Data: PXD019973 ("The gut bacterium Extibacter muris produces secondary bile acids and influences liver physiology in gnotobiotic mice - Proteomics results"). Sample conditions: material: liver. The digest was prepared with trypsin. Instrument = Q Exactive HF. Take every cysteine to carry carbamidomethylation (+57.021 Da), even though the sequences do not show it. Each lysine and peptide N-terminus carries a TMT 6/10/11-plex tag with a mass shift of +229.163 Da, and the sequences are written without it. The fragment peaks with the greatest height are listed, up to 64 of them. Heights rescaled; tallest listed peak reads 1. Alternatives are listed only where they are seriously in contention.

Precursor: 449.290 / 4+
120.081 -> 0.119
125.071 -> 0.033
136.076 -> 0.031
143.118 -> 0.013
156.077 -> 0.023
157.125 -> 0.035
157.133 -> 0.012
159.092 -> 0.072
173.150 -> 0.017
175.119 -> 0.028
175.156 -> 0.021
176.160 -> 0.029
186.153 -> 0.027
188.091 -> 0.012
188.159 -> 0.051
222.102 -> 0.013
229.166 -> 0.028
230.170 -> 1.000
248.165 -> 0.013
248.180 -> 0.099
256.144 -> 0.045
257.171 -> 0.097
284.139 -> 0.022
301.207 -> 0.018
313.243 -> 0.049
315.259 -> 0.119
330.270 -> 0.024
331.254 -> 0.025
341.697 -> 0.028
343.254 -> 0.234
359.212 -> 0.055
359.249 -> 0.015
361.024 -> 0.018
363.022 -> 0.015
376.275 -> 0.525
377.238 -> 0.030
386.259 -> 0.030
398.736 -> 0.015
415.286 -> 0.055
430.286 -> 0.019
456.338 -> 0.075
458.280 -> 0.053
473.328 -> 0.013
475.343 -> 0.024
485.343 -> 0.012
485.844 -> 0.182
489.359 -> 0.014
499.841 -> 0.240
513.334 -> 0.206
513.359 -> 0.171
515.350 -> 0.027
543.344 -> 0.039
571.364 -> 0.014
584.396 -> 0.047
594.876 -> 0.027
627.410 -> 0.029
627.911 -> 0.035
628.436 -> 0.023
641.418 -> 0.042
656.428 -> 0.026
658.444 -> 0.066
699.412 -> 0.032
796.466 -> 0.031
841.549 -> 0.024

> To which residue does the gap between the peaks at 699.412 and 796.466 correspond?
With a residue mass of 97.053, proline (P) matches the gap of 97.054.

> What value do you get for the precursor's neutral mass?
Result 1793.131 Da; calc: (m/z − 1.00728) × 4.

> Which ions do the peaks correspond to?
376.275 y1
513.334 y2
257.171 y2²⁺
699.412 y3
796.466 y4
398.736 y4²⁺
343.254 b1
456.338 b2
513.359 b3
584.396 b4
641.418 b5
499.841 b6²⁺
359.249 y1-NH3
341.697 y3-NH3²⁺
315.259 a1
256.144 PW-CO internal
284.139 PW internal
415.286 GK internal
543.344 GAGK internal
159.092 immonium W
230.170 whole tag

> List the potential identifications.
IIGAGKPWHK
Probability: 99%

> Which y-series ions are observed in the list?
y1, y2, y3 and y4.